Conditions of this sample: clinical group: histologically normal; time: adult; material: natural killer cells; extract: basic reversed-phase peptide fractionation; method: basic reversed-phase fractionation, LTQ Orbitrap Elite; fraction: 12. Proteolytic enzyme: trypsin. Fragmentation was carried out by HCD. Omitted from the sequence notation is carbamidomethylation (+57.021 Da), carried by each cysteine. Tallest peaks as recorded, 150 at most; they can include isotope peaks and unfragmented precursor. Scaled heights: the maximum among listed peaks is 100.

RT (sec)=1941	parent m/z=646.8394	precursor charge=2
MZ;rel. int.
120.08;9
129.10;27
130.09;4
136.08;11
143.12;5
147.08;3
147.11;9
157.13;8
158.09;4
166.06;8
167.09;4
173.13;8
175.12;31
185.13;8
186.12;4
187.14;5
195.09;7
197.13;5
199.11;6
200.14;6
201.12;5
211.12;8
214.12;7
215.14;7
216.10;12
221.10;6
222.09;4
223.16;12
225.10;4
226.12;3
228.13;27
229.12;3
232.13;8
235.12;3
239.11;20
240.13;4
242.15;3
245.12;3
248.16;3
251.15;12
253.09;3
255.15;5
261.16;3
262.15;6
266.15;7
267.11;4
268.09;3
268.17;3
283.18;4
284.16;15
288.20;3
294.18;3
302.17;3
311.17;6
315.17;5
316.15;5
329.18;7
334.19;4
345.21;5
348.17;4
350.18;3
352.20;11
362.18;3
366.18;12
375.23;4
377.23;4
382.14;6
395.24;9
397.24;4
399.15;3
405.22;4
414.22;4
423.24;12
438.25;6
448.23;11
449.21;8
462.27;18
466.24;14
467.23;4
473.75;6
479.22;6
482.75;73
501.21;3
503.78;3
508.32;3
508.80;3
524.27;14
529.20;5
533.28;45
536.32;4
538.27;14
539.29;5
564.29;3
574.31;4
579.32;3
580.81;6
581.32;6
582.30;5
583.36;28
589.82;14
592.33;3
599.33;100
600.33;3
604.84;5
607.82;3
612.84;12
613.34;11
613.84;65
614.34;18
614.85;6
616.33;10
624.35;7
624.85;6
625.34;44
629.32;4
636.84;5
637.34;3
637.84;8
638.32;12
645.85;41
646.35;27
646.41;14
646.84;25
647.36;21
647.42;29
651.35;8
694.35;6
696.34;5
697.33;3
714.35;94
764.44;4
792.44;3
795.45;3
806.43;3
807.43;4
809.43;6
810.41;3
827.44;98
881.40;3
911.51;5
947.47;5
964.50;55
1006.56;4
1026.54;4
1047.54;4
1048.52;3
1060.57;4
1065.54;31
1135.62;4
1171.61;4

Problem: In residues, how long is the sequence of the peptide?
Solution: It has 11 residues.

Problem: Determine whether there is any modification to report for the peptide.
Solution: Yes, it carries carbamylation on the N-terminus.

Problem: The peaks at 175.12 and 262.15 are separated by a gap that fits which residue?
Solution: The interval measures 87.03 and matches serine (S), residue mass 87.03.

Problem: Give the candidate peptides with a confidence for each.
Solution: [+43.0058]-ALTHIDHSLSR
Match confidence: 0.99

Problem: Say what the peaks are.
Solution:
- y1, 175.12
- y2, 262.15
- y3, 375.23
- y4, 462.27
- y5, 599.33
- y6, 714.35
- y7, 827.44
- y7++, 414.22
- y8, 964.50
- y8++, 482.75
- y9, 1065.54
- y9++, 533.28
- y10++, 589.82
- b2, 228.13
- b3, 329.18
- b4, 466.24
- b5, 579.32
- b6, 694.35
- y1-NH3, 158.09
- y2-NH3, 245.12
- y5-H2O, 581.32
- y5-NH3, 582.30
- y6-H2O, 696.34
- y6-NH3, 697.33
- y7-H2O, 809.43
- y7-NH3, 810.41
- y8-NH3, 947.47
- y8-H2O++, 473.75
- y9-H2O, 1047.54
- y9-NH3, 1048.52
- y9-H2O++, 524.27
- y10-H2O++, 580.81
- b3-H2O, 311.17
- b4-H2O, 448.23
- a2, 200.14
- a4, 438.25
- prec-H2O++, 637.84
- prec-NH3++, 638.32
- prec++, 646.84
- SL-CO internal, 173.13
- LT-CO internal, 187.14
- LT-H2O internal, 197.13
- SL internal, 201.12
- TH-CO internal, 211.12
- LT internal, 215.14
- TH-H2O internal, 221.10
- HI-CO internal, 223.16
- HS internal, 225.10
- ID internal, 229.12
- TH internal, 239.11
- HI internal, 251.15
- DH internal, 253.09
- LTH-H2O internal, 334.19
- LTH internal, 352.20
- HID internal, 366.18
- THID internal, 467.23
- y5 isotope, 600.33

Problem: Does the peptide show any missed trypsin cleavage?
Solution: Zero.